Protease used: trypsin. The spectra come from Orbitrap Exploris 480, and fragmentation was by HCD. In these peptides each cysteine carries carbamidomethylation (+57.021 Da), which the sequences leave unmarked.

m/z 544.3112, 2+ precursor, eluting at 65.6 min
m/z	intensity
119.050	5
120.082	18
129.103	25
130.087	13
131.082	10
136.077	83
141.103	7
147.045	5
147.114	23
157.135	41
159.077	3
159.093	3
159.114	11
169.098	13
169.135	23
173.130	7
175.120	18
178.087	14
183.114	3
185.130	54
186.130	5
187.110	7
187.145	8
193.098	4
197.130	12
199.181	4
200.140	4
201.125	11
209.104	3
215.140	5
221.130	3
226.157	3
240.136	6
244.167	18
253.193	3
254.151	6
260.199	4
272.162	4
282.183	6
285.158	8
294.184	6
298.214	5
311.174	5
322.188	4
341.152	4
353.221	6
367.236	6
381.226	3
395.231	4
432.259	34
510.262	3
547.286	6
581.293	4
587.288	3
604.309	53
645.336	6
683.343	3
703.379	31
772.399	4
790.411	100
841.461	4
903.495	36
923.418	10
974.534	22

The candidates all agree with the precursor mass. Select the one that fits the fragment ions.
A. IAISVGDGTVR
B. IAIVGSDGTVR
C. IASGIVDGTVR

The answer is A, IAISVGDGTVR. The counts of b and y ions that match are 10 for A, 8 for B and 7 for C.

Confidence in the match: 0.99
Matched peaks:
790.411: y_8
185.130: b_2
604.309: y_6
157.135: a_2
903.495: y_9
432.259: y_4
703.379: y_7
974.534: y_10
175.120: y_1
169.098: SV-H2O internal
159.114: SV-CO internal
201.125: IS internal
131.082: GT-CO internal
187.110: SV internal
173.130: IS-CO internal
367.236: b_4-H2O
547.286: y_5
254.151: AIS-H2O internal
298.214: b_3
272.162: AIS internal
772.399: y_8-H2O
587.288: y_6-NH3
183.114: IS-H2O internal
159.077: GT internal